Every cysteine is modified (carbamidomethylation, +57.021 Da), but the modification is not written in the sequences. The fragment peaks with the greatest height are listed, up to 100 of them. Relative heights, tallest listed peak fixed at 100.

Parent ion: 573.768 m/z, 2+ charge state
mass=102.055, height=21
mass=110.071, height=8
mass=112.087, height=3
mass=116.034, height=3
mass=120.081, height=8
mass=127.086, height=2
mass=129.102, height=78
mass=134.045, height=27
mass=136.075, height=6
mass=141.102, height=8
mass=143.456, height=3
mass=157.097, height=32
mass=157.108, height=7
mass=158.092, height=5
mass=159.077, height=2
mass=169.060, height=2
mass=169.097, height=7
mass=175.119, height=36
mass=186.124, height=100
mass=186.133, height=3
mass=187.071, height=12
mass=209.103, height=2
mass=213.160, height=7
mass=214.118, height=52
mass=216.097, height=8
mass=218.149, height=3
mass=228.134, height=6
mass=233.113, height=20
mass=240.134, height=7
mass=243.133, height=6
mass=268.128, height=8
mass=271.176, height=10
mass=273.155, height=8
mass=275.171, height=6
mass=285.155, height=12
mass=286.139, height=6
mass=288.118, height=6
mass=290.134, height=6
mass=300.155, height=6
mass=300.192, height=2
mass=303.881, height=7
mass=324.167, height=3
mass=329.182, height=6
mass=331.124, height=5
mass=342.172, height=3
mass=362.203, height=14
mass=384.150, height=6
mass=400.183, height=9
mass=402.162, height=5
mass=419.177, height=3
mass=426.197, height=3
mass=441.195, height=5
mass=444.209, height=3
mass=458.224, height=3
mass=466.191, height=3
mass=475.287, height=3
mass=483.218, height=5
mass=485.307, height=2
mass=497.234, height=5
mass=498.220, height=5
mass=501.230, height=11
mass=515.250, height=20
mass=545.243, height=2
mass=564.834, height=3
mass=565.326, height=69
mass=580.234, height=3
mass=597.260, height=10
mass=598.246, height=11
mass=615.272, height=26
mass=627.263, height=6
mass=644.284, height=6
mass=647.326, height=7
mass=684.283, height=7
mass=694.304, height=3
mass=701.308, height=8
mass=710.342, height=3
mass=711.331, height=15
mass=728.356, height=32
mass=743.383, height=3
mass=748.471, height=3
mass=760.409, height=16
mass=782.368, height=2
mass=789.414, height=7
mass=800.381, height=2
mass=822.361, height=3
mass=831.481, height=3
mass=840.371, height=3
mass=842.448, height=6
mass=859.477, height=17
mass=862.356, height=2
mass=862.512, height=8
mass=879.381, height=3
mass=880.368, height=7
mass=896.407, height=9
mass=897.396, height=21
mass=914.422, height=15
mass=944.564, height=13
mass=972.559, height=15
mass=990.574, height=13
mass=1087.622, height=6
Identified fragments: y1 +D (134.05) | y2 +V (233.11) | y3 +G (290.13) | y4 +E (419.18) | b2 +NV (214.12) | b3 +A (285.16) | b4 +D (400.18) | b5 +T (501.23) | b6 +N (615.27) | b7 +L (728.36) | b9 +EG (914.42) | y1-H2O (116.03) | b3-NH3 (268.13) | b5-H2O (483.22) | b6-H2O (597.26) | b6-NH3 (598.25) | b7-H2O (710.34) | b7-NH3 (711.33) | b8-NH3 (840.37) | b9-H2O (896.41) | b9-NH3 (897.40) | a2 (186.12) | internal VAD (286.14) | internal ADT (288.12) | internal LEG (300.16) | internal TNL (329.18) | internal DTN (331.12) | internal ADTN (402.16) | internal DTNL (444.21) | internal TNLE (458.22) | imm. E (102.06)
Rank 1: NVADTNLEGVD
Posterior probability: 99%
Alternatives: none found
Modifications: none; Molecular formula: C46H75N13O21; Calculated mass: 1145.5200 Da; Bonds covered: 9 of 10; Protein: Beta-taxilin (TXLNB, Q8N3L3); Precursor neutral mass: 1145.521 Da; Order not shown by the fragments: N1-V2
Further peaks fit a co-eluting peptide: RQNTFLVLR [z=2] - y1 (175.12) | b5 (647.33) | y6 (748.47) | b6 (760.41) | b7 (859.48) | y7 (862.51) | b8 (972.56) | y8 (990.57)

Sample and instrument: Species of origin: Homo sapiens. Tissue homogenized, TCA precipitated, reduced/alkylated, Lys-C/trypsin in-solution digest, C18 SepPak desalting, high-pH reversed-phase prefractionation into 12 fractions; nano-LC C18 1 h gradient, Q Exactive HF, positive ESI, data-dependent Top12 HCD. Conditions of this sample: material: right atrium biopsy; clinical group: mitral valve regurgitation; fraction: 5. Enzymatic digestion was performed using trypsin. Fragmentation: HCD.